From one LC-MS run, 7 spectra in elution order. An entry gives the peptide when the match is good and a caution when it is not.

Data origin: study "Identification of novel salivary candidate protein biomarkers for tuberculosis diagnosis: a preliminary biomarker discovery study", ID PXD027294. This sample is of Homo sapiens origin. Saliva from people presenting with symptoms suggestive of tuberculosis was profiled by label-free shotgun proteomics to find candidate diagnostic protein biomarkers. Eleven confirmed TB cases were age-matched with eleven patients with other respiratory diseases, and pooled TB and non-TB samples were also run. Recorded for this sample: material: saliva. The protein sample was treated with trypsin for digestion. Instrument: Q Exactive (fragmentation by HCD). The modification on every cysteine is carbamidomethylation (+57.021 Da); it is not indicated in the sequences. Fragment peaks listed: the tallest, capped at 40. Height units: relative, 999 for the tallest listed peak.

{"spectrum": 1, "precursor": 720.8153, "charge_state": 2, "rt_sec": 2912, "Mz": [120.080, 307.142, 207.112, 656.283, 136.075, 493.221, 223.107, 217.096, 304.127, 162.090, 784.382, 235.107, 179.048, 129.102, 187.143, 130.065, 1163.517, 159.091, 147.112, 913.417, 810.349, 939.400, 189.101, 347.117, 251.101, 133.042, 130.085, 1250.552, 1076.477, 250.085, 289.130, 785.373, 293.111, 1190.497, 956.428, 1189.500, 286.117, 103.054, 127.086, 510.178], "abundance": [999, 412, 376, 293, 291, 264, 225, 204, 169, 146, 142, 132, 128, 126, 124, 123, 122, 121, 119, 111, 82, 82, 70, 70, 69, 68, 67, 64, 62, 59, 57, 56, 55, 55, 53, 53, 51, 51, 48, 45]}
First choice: no reliable match

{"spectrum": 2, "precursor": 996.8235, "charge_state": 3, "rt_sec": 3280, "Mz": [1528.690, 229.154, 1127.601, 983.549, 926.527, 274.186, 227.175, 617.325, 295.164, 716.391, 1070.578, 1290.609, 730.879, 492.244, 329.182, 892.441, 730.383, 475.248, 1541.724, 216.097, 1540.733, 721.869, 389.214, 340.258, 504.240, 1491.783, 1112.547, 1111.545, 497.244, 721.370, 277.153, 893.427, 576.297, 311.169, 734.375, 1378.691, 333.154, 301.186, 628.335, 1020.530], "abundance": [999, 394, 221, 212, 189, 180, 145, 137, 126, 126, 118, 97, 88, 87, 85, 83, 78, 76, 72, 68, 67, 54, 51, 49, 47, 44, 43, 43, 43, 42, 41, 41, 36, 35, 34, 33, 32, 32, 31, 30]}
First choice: QLGCGWATSAPGNARFGQGSGPIVLDDVR isolated at M+2, 75% / QLGCGWATSAPGN[Deamidated]ARFGQGSGPIVLDDVR isolated at M+1, 10%
A deamidated peptide is hard to tell from a heavier isotope of the unmodified one.
Peak assignments for the leading candidate:
- y11+, 1127.601
- y9+, 983.549
- y8+, 926.527
- y2+, 274.186
- y5+, 617.325
- y6+, 716.391
- y10+, 1070.578
- b26-H2O++, 1290.609
- y14++ isotope, 730.879
- y14++, 730.383
- y14-NH3++, 721.869
- y3+, 389.214
- y4+, 504.240
- y14-H2O++, 721.370
- int(FGQ), 333.154
- y12++, 628.335

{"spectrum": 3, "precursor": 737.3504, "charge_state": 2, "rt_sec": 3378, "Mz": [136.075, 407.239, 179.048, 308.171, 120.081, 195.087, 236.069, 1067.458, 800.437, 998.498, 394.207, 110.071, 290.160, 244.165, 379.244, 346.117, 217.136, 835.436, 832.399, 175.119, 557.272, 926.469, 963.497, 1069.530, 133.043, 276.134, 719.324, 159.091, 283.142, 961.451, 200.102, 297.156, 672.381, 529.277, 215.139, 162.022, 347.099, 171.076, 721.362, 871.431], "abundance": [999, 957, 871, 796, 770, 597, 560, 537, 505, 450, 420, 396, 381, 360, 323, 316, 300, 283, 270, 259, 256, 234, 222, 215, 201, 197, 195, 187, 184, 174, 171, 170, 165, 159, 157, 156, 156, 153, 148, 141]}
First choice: STDTAYMELSSLR, 80%
Peak assignments:
- immonium Y, 136.075
- y8+, 998.498
- y7+, 835.436
- y1+, 175.119
- y9+, 1069.530
- b2-H2O+, 171.076

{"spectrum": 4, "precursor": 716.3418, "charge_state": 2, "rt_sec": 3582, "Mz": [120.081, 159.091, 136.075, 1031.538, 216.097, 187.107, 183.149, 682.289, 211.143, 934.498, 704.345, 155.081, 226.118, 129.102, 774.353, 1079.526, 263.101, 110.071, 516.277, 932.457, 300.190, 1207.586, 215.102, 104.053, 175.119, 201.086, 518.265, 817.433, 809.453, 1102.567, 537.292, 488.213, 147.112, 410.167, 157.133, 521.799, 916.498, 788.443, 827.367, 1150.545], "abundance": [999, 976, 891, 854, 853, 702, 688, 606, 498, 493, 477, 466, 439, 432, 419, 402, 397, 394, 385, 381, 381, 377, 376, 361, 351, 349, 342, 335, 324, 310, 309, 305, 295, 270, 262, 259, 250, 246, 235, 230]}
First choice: TPCGSQASTEILAP, 60%
Peak assignments:
- y2+, 187.107
- y3+, 300.190

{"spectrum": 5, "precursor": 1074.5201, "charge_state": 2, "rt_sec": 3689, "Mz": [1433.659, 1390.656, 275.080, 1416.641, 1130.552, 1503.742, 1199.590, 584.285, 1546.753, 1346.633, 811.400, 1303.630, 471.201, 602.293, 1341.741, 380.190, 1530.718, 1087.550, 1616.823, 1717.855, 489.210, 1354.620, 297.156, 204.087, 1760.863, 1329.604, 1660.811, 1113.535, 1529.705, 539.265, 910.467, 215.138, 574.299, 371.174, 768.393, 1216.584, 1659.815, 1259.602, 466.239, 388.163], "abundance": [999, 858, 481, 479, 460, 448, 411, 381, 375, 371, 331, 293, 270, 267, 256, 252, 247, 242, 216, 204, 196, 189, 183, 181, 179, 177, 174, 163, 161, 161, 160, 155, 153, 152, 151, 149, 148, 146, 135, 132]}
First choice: GGCITLISSEGYVSSK[Carbamyl]YAGR, 80%
Peak assignments:
- y13+, 1433.659
- b3+, 275.080
- y13-NH3+, 1416.641
- y10+, 1130.552
- b6-H2O+, 584.285
- y14+, 1546.753
- y12+, 1346.633
- y7+, 811.400
- b5-H2O+, 471.201
- b6+, 602.293
- y14-NH3+ isotope, 1530.718
- b5+, 489.210
- y16+, 1760.863
- y12-NH3+, 1329.604
- y15+ isotope, 1660.811
- y10-NH3+, 1113.535
- y14-NH3+, 1529.705
- y8+, 910.467
- int(IT), 215.138
- a6+, 574.299
- y15+, 1659.815
- y11+, 1259.602
- y4+, 466.239
- b4+, 388.163

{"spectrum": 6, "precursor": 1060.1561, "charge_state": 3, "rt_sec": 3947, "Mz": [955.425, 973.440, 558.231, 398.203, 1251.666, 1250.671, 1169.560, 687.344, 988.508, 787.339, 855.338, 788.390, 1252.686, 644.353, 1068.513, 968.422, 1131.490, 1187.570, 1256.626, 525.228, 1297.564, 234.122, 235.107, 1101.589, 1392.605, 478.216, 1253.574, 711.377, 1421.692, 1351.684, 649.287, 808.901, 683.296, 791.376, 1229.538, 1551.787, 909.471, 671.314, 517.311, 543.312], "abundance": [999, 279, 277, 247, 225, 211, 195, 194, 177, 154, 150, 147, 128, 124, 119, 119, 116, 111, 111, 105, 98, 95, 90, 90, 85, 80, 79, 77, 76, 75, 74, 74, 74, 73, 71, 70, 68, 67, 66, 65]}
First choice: not identified

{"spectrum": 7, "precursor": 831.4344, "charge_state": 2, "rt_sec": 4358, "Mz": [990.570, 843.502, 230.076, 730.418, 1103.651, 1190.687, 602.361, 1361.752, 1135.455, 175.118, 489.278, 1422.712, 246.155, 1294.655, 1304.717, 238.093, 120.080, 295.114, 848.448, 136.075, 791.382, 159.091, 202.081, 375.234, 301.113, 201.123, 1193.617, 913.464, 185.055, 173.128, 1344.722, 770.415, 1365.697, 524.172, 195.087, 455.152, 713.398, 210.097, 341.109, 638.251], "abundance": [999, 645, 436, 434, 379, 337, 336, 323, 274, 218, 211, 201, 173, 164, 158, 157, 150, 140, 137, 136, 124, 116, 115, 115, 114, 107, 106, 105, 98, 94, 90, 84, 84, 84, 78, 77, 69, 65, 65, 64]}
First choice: DNAGFDATNILNKLR, 70%
Peak assignments:
- b2+, 230.076
- y12+, 1361.752
- y1+, 175.118
- y11+, 1304.717
- immonium F, 120.080
- a2+, 202.081
- b3+, 301.113
- y12-NH3+, 1344.722
- b4-NH3+, 341.109